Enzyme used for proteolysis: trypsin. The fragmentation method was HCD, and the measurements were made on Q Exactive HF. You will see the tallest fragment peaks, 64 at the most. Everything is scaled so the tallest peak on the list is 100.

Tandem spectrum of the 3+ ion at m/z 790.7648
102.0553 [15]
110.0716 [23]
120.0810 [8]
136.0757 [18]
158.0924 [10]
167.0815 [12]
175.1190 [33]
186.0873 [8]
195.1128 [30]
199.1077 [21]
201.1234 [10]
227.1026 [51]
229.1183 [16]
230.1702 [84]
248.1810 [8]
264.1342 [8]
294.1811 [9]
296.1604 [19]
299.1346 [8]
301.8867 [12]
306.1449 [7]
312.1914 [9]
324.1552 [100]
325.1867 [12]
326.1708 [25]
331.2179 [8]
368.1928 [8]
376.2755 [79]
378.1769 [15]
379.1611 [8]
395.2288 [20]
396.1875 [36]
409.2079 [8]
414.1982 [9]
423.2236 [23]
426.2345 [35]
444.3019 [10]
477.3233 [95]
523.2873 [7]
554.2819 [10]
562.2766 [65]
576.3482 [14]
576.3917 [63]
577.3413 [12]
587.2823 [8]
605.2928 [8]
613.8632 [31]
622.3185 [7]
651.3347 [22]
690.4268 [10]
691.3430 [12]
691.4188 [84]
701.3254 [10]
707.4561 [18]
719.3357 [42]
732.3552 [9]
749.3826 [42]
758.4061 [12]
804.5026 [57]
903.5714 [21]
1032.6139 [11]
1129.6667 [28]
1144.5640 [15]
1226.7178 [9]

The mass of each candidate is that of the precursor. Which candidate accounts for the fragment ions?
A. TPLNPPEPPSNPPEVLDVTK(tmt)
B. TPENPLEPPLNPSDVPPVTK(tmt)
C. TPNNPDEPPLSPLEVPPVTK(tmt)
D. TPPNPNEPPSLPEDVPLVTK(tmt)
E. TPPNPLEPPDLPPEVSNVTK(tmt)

A

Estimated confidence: 99%
Assignments: 102.0553 [immonium E], 195.1128 [int(PP)], 199.1077 [b2], 201.1234 [int(VT)], 227.1026 [int(PE)], 229.1183 [int(EV)], 230.1702 [cleaved tag], 294.1811 [b3-H2O], 299.1346 [int(PSN)], 306.1449 [int(PPE-H2O)], 312.1914 [b3], 324.1552 [int(PPE)], 325.1867 [int(PLN)], 326.1708 [int(PEV)], 376.2755 [y1], 396.1875 [int(PPSN)], 409.2079 [b4-NH3], 423.2236 [int(PPEV)], 426.2345 [b4], 477.3233 [y2], 523.2873 [b5], 554.2819 [int(PEVLD)], 576.3917 [y3], 605.2928 [int(PPEPPS)], 613.8632 [y9^2], 651.3347 [int(PPEVLD)], 691.4188 [y4], 732.3552 [b7-NH3], 749.3826 [b7], 804.5026 [y5], 903.5714 [y6], 1032.6139 [y7], 1129.6667 [y8], 1144.5640 [b11], 1226.7178 [y9]